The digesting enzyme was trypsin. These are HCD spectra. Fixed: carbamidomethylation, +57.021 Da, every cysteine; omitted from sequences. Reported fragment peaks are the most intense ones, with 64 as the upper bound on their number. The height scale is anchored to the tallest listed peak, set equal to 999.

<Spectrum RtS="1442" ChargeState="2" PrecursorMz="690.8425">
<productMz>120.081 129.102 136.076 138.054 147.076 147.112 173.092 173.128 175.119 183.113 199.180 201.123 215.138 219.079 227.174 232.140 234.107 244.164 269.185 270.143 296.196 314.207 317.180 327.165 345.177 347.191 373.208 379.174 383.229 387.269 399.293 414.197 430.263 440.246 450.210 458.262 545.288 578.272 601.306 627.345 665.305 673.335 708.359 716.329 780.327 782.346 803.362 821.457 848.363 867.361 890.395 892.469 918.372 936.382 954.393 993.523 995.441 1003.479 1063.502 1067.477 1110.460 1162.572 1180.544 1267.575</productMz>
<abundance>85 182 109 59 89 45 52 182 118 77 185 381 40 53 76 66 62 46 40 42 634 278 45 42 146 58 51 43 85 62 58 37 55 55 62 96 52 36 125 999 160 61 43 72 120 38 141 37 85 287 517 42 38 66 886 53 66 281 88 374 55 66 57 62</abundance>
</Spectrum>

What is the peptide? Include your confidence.
ISIISSDSQAM[+15.9949]GR
Reliability: 99%
Other possibilities: none close

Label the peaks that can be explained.
173.128: a2; 175.119: y1; 183.113: b2-H2O; 199.180: internal-II-CO; 201.123: b2; 219.079: internal-AM[+15.9949]; 227.174: internal-II; 232.140: y2; 296.196: b3-H2O; 314.207: b3; 379.174: y3; 450.210: y4; 578.272: y5; 601.306: y6-CH4SO; 665.305: y6; 716.329: y7-CH4SO; 780.327: y7; 803.362: y8-CH4SO; 867.361: y8; 890.395: y9-CH4SO; 936.382: y9-H2O; 954.393: y9; 1003.479: y10-CH4SO; 1067.477: y10; 1180.544: y11; 1267.575: y12

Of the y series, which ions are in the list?
y1, y2, y3, y4, y5, y6, y7, y8, y9, y10, y11 and y12.

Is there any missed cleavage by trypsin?
Missed sites: 0.